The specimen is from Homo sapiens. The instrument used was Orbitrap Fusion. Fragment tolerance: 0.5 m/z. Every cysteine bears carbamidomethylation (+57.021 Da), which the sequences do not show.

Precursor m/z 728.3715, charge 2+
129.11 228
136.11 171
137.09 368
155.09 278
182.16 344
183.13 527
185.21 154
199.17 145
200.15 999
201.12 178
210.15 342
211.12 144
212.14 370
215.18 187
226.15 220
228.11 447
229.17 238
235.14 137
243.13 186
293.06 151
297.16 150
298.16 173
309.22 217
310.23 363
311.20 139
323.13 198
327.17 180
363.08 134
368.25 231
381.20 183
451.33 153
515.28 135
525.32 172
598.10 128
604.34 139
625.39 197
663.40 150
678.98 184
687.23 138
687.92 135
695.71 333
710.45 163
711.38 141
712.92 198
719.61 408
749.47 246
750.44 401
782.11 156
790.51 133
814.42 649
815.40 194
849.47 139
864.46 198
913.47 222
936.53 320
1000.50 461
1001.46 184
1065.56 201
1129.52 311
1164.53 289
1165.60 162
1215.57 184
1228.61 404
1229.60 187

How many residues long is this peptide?
Its length is 14 residues.

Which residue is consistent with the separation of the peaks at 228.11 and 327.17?
The gap equals 99.06 and corresponds to valine (V), which has a residue mass of 99.07.

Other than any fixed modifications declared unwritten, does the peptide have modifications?
Yes, it has oxidation on M10 and a heavy SILAC label on K14.

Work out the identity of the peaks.
155.09 -> y1, 212.14 -> y2, 311.20 -> y3, 368.25 -> y4, 515.28 -> y5, 814.42 -> y8, 913.47 -> y9, 1000.50 -> y10, 1129.52 -> y11, 1228.61 -> y12, 228.11 -> b2, 327.17 -> b3, 137.09 -> y1-H2O, 210.15 -> b2-H2O, 309.22 -> b3-H2O, 310.23 -> b3-NH3, 525.32 -> b5-H2O, 200.15 -> a2, 625.39 -> b6-NH3 or y6-H2O, 719.61 -> prec-H2O++, 815.40 -> y8 iso1, 1001.46 -> y10 iso1, 1229.60 -> y12 iso1

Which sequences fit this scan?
{"QVVESVGNQM[+15.9949]GVGK[+8.0142]": 0.99}

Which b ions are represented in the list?
b2 and b3.

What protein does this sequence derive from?
Serine/threonine-protein kinase RIO2 (RIOK2, Q9BVS4), residues 92 to 105.

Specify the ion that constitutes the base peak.
It is a2 at m/z 200.15: the first 2 residues (QV), charge 1+, minus CO.

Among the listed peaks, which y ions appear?
y1, y2, y3, y4, y5, y8, y9, y10, y11 and y12.